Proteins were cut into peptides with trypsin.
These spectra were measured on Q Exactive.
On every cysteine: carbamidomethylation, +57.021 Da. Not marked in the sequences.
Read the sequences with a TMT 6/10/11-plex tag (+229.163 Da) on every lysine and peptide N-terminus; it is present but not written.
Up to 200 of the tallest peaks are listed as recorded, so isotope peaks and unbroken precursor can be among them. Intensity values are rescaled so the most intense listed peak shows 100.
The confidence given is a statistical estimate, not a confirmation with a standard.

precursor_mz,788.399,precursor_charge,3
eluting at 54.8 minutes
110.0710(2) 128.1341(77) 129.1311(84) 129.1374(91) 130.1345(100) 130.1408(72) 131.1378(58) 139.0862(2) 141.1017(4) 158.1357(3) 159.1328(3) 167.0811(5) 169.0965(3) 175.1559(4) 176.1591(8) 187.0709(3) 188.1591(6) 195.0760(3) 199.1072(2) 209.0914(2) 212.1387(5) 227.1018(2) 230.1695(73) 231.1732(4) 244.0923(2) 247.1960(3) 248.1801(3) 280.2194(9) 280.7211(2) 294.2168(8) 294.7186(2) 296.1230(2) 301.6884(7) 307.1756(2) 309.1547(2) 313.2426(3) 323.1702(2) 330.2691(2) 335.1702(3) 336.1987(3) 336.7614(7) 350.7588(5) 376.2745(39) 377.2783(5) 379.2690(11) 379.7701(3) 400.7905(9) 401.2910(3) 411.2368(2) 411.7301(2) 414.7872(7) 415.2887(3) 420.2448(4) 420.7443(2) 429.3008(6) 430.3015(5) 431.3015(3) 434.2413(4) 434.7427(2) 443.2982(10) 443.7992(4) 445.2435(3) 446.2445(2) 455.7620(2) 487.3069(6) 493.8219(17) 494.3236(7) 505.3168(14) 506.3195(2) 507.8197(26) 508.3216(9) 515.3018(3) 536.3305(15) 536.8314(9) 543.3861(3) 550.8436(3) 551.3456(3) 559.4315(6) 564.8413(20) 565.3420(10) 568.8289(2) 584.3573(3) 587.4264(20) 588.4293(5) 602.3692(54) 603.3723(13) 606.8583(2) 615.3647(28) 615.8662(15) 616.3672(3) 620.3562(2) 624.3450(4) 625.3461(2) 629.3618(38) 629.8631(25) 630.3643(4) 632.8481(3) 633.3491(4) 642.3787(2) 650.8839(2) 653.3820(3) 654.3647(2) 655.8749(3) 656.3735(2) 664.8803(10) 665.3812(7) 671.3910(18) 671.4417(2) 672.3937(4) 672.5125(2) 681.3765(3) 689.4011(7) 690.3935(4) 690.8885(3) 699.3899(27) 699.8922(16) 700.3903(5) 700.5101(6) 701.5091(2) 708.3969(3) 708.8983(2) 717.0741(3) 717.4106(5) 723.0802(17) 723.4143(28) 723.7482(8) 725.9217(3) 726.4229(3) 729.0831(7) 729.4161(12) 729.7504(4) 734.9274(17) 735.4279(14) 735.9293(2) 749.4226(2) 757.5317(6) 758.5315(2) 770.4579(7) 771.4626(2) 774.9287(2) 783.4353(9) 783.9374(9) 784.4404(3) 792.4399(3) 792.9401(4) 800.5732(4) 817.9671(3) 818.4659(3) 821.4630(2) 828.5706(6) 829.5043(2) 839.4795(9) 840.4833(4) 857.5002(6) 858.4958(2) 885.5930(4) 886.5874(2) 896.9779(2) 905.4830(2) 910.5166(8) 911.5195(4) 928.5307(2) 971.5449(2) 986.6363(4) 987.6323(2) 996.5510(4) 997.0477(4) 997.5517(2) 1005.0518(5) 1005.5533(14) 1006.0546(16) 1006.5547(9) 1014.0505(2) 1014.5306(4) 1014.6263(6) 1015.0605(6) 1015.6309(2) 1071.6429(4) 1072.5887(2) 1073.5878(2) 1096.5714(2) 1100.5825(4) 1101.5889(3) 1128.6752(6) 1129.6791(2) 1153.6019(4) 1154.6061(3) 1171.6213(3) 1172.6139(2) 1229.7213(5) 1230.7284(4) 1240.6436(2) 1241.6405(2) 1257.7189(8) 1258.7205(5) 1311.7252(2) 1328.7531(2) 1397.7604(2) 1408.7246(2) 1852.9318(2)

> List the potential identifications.
KLGAGEGGEAS(ph)VS(ph)PEK
Chance of being right: 99%
Could also be: -

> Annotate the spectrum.
y1 376.2745, y2 505.3168, y3 602.3692, y3²⁺ 301.6884, b1 587.4264, b1²⁺ 294.2168, b2 700.5101, b2²⁺ 350.7588, b3 757.5317, b3²⁺ 379.2690, b4 828.5706, b4²⁺ 414.7872, b5 885.5930, b5²⁺ 443.2982, b6 1014.6263, b6²⁺ 507.8197, b7²⁺ 536.3305, b8 1128.6752, b8²⁺ 564.8413, b9 1257.7189, b9²⁺ 629.3618, b10 1328.7531, b10²⁺ 664.8803, y2-H2O 487.3069, y3-H2O 584.3573, y4-H3PO4 671.3910, y4-H3PO4²⁺ 336.1987, y5-H3PO4 770.4579, b9-H2O²⁺ 620.3562, b10-NH3 1311.7252, b10-H2O²⁺ 655.8749, b11-H3PO4²⁺ 699.3899, a1 559.4315, a2 672.5125, a4 800.5732, a6 986.6363, a9 1229.7213, int. GE 187.0709, int. PE-CO 199.1072, int. PE-H2O 209.0914, int. PE 227.1018, int. GEG 244.0923, intact tag 230.1695, reporter 128.1341, reporter 129.1311, reporter 129.1374, reporter 130.1345, reporter 130.1408, reporter 131.1378, intact tag M+1 231.1732, b1²⁺ M+1 294.7186, y1 M+1 377.2783, b3²⁺ M+1 379.7701, b4²⁺ M+1 415.2887, b5²⁺ M+1 443.7992, y2 M+1 506.3195, b6²⁺ M+1 508.3216, b7²⁺ M+1 536.8314, b8²⁺ M+1 565.3420, b1 M+1 588.4293, y3 M+1 603.3723, b9²⁺ M+1 629.8631, b9²⁺ M+2 630.3643, b10-H2O²⁺ M+1 656.3735, b10²⁺ M+1 665.3812, y4-H3PO4 M+1 672.3937, b11-H3PO4²⁺ M+1 699.8922, b11-H3PO4²⁺ M+2 700.3903, b2 M+1 701.5091, b3 M+1 758.5315, y5-H3PO4 M+1 771.4626, a6 M+1 987.6323, b6 M+1 1015.6309, b8 M+1 1129.6791, a9 M+1 1230.7284, b9 M+1 1258.7205

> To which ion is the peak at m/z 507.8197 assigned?
The peak at m/z 507.8197 is b6²⁺: the first 6 residues (KLGAGE), charge 2+.